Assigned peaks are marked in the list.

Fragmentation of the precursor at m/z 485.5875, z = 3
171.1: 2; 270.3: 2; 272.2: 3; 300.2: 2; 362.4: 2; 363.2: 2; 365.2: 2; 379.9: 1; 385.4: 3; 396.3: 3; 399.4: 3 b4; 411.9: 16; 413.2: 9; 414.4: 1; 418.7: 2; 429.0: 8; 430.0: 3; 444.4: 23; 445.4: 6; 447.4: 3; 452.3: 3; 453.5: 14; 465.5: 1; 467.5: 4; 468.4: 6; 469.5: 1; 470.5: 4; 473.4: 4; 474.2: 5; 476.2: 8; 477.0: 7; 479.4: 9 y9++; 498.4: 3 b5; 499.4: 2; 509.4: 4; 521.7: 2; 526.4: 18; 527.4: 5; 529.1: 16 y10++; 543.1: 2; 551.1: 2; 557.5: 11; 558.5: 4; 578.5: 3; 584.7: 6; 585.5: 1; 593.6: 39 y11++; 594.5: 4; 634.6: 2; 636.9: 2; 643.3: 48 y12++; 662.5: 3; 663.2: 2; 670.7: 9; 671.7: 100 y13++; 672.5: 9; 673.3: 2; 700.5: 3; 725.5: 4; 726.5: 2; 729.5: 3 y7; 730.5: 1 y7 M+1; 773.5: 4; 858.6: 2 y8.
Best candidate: IGVEVVETEHGASK [very strong, 99%]
Elemental formula: C62H103N17O23
Monoisotopic mass: 1453.7413 Da
Mass error: -0.4 ppm
Matched intensity: 47%
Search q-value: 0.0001
Precursor neutral mass: 1453.741 Da
Residues whose order the peaks leave open: T8-K14

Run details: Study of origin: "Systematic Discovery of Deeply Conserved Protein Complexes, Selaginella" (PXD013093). This one is from Selaginella moellendorffii. Proteins were digested with trypsin. MS/MS acquired on Orbitrap Fusion Lumos. The fragment scans are low resolution (about ±0.5 m/z).